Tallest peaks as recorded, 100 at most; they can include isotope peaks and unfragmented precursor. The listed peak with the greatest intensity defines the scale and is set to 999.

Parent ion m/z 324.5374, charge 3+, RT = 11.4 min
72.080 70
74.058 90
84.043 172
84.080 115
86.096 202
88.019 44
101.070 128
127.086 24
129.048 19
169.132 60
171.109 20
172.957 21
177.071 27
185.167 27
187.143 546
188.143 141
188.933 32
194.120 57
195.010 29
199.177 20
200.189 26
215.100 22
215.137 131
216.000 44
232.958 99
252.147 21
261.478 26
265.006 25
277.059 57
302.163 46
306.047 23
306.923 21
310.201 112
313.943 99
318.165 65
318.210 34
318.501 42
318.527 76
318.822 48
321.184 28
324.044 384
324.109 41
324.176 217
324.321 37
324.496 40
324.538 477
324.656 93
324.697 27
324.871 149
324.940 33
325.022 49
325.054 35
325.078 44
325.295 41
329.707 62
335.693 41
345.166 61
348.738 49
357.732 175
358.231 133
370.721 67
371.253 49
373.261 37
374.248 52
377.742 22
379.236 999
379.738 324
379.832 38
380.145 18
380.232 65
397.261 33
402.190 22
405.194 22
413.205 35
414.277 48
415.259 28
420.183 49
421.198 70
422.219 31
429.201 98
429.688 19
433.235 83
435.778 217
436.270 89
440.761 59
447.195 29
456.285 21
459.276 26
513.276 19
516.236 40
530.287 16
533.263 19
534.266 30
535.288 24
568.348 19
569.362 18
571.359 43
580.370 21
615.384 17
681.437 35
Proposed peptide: TLVSRPKK(carb) (highly likely, 90%)
PTMs: carbamylation on K8
Chemical formula: C42H78N14O12
Calculated mass: 970.5924 Da
Precursor error: -2.0 ppm
Share of listed intensity explained: 44%
Backbone bonds with an ion: 6 of 7
Observed mass: 970.590 Da
Order taken from the database: K7-K8
Peak labels: 318.210 y2, 415.259 y3, 571.359 y4, 329.707 y5(2+), 379.236 y6(2+), 435.778 y7(2+), 215.137 b2, 321.184 y5-17(2+), 370.721 y6-17(2+), 187.143 a2, 318.527 precursor-18(3+), 324.538 precursor(3+), 72.080 V immonium, 84.080 K-17 immonium, 86.096 L/I immonium, 324.871 precursor(3+) 13C, 379.738 y6(2+) 13C

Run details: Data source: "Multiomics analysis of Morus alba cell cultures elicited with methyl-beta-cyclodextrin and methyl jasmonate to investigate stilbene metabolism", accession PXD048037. The sample analysed here came from Morus alba. Sample conditions: material: suspension culture cells; extract: total protein, phenol extraction, tryptic digest. The proteins were cleaved with trypsin. Spectra from 6550 iFunnel Q-TOF LC/MS, fragmentation method CID.